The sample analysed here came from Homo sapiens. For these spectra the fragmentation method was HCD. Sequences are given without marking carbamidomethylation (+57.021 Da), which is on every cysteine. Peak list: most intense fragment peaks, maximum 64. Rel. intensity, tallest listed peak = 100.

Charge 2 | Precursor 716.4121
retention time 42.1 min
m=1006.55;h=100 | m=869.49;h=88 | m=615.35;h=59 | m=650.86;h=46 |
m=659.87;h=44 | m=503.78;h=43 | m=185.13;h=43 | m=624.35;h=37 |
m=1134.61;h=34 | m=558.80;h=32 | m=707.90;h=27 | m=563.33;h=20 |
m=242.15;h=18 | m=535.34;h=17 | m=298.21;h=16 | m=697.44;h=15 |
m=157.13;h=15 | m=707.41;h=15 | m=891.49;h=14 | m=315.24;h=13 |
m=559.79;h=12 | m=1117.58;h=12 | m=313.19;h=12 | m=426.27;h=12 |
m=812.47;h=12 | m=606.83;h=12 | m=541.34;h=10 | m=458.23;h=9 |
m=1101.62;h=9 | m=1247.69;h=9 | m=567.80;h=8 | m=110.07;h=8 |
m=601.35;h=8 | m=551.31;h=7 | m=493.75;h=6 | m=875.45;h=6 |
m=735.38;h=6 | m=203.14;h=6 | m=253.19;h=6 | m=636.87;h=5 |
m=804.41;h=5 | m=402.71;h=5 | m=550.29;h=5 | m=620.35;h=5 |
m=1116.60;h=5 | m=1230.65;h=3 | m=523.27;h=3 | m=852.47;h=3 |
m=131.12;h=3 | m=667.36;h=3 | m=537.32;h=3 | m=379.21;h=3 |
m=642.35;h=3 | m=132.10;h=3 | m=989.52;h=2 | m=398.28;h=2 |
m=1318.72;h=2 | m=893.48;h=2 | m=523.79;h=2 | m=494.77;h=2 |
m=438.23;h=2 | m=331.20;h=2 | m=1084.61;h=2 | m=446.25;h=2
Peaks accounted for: 1006.55 is y9, 869.49 is y8, 615.35 is b11++, 650.86 is b12++, 659.87 is y12++, 503.78 is y9++, 185.13 is b2, 624.35 is y11++, 1134.61 is y10, 558.80 is y10-H2O++, 707.90 is prec-NH3++, 563.33 is b5, 242.15 is int LQ, 535.34 is a5, 298.21 is b3, 697.44 is y6, 157.13 is a2, 707.41 is prec-H2O++, 891.49 is b8, 1117.58 is y10-NH3, 313.19 is y3-H2O, 426.27 is b4, 812.47 is y7, 606.83 is b11-NH3++, 541.34 is y5, 1101.62 is b10, 1247.69 is y11, 567.80 is y10++, 110.07 is Imm-H, 551.31 is b10++, 735.38 is b7, 203.14 is y2, 620.35 is b6, 1116.60 is y10-H2O, 852.47 is y8-NH3, 379.21 is int LQH, 642.35 is b12-NH3++, 132.10 is y1, 989.52 is y9-NH3, 398.28 is a4, 494.77 is b9++, 331.20 is y3, 446.25 is b8++
Plausible peptides:
#1 IALQHGDRPLQAL [99%]
Formula: C63H106N20O18 | Monoisotopic mass: 1430.7994 Da | Matched intensity: 89% | Species: Homo sapiens | Precursor neutral mass: 1430.810 Da